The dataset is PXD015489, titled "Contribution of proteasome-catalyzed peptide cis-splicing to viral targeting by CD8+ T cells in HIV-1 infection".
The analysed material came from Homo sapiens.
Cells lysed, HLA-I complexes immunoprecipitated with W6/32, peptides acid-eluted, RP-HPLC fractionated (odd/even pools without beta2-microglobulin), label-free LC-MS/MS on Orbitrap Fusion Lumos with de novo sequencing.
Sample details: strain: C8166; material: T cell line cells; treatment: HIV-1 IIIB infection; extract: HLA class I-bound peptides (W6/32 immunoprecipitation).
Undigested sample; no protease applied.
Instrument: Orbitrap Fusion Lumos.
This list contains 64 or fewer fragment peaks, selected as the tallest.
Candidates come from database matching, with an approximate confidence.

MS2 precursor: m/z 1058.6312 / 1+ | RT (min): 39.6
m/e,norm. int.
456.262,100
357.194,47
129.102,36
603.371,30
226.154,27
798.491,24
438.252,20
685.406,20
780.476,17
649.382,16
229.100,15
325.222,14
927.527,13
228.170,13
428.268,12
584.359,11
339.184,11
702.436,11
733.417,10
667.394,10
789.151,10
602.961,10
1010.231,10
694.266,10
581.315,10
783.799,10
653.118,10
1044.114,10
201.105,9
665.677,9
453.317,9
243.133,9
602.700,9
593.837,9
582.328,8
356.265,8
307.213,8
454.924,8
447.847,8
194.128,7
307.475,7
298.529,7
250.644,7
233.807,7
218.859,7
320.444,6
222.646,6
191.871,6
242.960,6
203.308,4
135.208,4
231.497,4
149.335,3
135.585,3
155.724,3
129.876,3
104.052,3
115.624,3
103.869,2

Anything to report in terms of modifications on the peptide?
The answer is no.

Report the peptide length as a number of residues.
9 residues in total.

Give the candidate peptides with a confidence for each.
MPKVKTIEL (prob. 0.99)

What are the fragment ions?
104.052 imm M; 201.105 a2; 226.154 PK internal; 228.170 KV internal; 229.100 b2; 243.133 y2-H2O; 325.222 PKV internal; 356.265 KVK internal; 357.194 b3; 428.268 a4; 438.252 b4-H2O; 453.317 PKVK internal; 456.262 b4; 584.359 b5; 603.371 y5; 667.394 b6-H2O; 685.406 b6; 702.436 y6; 780.476 b7-H2O; 798.491 b7; 927.527 b8

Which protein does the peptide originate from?
Endoplasmic reticulum aminopeptidase 2 (ERAP2, Q6P179), residues 236 to 244.

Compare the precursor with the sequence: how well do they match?
Referenced to the computed m/z of 1058.6278, the error is +3.2 ppm.